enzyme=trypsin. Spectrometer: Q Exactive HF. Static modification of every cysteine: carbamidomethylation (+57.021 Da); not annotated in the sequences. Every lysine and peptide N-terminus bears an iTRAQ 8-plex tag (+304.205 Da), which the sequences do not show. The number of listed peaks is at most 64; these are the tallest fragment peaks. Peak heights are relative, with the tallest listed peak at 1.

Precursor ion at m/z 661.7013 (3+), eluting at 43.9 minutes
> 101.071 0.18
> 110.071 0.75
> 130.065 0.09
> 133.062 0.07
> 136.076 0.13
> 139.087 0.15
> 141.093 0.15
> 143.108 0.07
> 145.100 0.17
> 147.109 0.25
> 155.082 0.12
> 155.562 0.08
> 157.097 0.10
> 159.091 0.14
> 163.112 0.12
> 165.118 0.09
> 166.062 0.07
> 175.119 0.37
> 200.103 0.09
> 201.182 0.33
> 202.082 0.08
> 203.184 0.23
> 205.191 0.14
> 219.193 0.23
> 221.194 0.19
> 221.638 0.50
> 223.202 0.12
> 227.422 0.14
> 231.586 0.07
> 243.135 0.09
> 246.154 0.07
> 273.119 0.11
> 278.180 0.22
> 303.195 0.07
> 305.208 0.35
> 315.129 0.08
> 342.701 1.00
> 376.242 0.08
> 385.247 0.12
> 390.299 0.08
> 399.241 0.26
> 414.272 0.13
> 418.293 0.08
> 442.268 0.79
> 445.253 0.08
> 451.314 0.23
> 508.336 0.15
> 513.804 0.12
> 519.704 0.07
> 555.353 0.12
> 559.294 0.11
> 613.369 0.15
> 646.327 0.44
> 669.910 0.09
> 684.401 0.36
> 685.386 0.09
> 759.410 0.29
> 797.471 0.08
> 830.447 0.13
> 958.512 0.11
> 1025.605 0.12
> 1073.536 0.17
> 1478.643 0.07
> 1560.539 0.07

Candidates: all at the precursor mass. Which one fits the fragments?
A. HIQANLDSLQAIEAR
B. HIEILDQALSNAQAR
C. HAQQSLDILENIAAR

B; HIEILDQALSNAQAR. For the b and y ions, the match counts are 6 for A, 18 for B and 4 for C.

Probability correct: 0.99
Peak assignments: 342.70 b3++ | 442.27 b1 | 110.07 H immonium | 221.64 b1++ | 646.33 y6 | 175.12 y1 | 684.40 b3 | 759.41 y7 | 399.24 b4++ | 278.18 b2++ | 101.07 Q immonium | 1073.54 y10 | 830.45 y8 | 414.27 a1 | 555.35 b2 | 1025.61 b6 | 559.29 y5 | 273.12 internal SNA | 958.51 y9 | 243.14 internal IE | 200.10 internal QA | 797.47 b4 | 315.13 internal DQA | 445.25 y4 | 202.08 internal SN | 246.15 y2